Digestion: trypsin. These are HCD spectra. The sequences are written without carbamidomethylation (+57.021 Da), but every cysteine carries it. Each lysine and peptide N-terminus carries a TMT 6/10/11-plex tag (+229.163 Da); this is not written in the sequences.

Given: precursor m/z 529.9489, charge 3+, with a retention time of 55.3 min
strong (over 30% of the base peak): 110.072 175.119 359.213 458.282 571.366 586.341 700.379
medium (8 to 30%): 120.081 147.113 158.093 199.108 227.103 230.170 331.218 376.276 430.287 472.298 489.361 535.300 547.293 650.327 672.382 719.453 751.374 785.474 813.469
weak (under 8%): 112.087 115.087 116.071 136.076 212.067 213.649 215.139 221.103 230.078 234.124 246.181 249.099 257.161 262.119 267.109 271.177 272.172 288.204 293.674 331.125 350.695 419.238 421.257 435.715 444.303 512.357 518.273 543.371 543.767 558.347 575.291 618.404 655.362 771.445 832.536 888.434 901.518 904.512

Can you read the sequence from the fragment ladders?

Neutral precursor mass: 1586.825 Da, from m/z 529.9489 at charge 3+.

The y series is read from the C-terminus and starts from water plus a proton (19.018):
y1 175.119: +156.101 = R
y3 421.257: +246.138 = perhaps F + V (order unknown)
y4 535.300: +114.043 = N
y5 650.327: +115.027 = D
y6 751.374: +101.047 = T
y7 888.434: +137.060 = H
Delta (MH+ - last y): 699.40 = unidentified residues

b series read N-terminus first; origin at a proton (1.007):
b1 359.213: +358.206 = E with the terminal +229.16
b2 458.282: +99.069 = V
b3 571.366: +113.084 = L/I

Joining the ladders at b 571.366 and y 888.434: 129.04 = E

That gives EVLEHTDN(246.138 Da)R; these steps do not settle the rest. L is written for L/I.

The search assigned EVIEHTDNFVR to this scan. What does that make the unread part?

- FV: calculated 246.137, observed 246.138
Calculated mass 1586.826 Da; observed 1586.825 Da.

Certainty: 99%
Fragment ions: H immonium (110.072), b1 (359.213), b2 (458.282), y1 (175.119), b3 (571.366), y6 (751.374), tag ion (230.170), y4 (535.300), y5 (650.327), a2 (430.287), a1 (331.218), F immonium (120.081), y1-NH3 (158.093), y7 (888.434), y4-NH3 (518.273), R-NH3 immonium (112.087), a3 (543.371), b5^2 (419.238), y7-H2O^2 (435.715), int(DN) (230.078), int(EH) (267.109), int(NF-CO) (234.124), y3 (421.257), y2-NH3 (257.161), b8-H2O^2 (575.291), int(TDN) (331.125), int(EH-H2O) (249.099), int(NF) (262.119)